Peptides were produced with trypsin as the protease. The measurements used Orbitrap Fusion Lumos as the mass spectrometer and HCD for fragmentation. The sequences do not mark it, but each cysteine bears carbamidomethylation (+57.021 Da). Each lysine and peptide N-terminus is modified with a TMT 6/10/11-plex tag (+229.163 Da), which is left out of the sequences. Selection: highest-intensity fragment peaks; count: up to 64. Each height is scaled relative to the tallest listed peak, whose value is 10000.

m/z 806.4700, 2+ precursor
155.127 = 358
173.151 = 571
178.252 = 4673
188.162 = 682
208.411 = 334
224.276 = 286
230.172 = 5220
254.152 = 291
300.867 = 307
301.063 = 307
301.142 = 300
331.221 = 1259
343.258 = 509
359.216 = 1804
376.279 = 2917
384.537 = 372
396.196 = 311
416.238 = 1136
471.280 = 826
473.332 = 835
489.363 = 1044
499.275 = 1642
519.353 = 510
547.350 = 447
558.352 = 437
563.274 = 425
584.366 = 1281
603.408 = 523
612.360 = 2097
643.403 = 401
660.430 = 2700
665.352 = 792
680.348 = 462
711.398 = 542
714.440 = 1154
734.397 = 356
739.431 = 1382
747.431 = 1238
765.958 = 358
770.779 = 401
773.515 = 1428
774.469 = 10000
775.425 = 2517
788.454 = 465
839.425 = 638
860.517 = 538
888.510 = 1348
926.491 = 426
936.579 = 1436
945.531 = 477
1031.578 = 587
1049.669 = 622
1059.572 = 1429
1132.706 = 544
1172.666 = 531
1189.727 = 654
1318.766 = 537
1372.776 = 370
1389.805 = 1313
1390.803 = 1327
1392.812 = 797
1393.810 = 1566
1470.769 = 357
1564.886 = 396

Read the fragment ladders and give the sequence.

Precursor: m/z 806.4700; charge: 2+; neutral mass: 1610.925 Da.

In the y series, reading runs from the C-terminus and begins at water plus a proton (19.018):
y1 376.279: +357.261 = K(+229.16)
y2 489.363: +113.084 = L/I
y3 603.408: +114.045 = N
y4 660.430: +57.022 = G
y5 773.515: +113.085 = L/I
y6 936.579: +163.064 = Y
y7 1049.669: +113.090 = L/I
From the final y ion to the full peptide (MH+): 562.26 = tentatively M(+15.99) + W, after taking off the terminal +229.16, order unknown

b series, read from the N-terminus, starting from a proton (1.007):
b1 359.216: +358.209 = E with the terminal +229.16
b2 416.238: +57.022 = G
b3 563.274: +147.036 = M(+15.99)
b5 839.425: +276.151 = tentatively L/I + Y, order unknown

EGM(ox)LYLGNIK, calculated mass 1610.911 Da, is the peptide that was matched. These steps cannot tell L from I.

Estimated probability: 0.99
Fragment annotation: intact tag at 230.17 | a1 at 331.22 | b1 at 359.22 | y1 at 376.28 | b2 at 416.24 | y2 at 489.36 | b3-CH4SO at 499.28 | b3 at 563.27 | y3 at 603.41 | b4-CH4SO at 612.36 | y4-NH3 at 643.40 | y4 at 660.43 | y5 at 773.52 | prec-CH4SO++ at 774.47 | b5-CH4SO at 775.43 | b5 at 839.43 | b6-CH4SO at 888.51 | y6 at 936.58 | b7-CH4SO at 945.53 | y7 at 1049.67 | b8-CH4SO at 1059.57 | y8-CH4SO at 1132.71 | b9-CH4SO at 1172.67 | y9-CH4SO at 1189.73